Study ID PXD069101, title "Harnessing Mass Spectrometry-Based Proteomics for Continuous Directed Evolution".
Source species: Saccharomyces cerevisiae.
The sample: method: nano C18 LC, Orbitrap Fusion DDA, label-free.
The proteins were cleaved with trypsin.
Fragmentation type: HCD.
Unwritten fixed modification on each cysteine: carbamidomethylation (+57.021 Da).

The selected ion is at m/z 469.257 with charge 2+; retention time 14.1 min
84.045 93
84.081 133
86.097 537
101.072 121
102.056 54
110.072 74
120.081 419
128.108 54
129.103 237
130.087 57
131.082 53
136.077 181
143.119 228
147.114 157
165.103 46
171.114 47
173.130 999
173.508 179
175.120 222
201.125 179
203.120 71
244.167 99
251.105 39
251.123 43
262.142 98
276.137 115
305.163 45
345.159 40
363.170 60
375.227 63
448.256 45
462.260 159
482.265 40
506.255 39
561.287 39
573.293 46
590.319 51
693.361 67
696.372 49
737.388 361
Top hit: TVFQSLDK
Certainty: near certain
Modifications: none; Elemental formula: C42H68N10O14; Intensity explained: 70%; Cleavages seen: 6 of 7
Identified fragments: [(84.045, "immonium Q-NH3"), (84.081, "immonium K-NH3"), (86.097, "immonium L/I"), (101.072, "immonium Q"), (120.081, "immonium F"), (129.103, "y1-H2O"), (130.087, "y1-NH3"), (147.114, "y1"), (173.130, "a2"), (201.125, "b2"), (262.142, "y2"), (276.137, "int(FQ)"), (345.159, "int(FQS-H2O)"), (363.170, "int(FQS)"), (375.227, "y3"), (462.260, "y4"), (573.293, "y5-NH3"), (590.319, "y5"), (737.388, "y6")]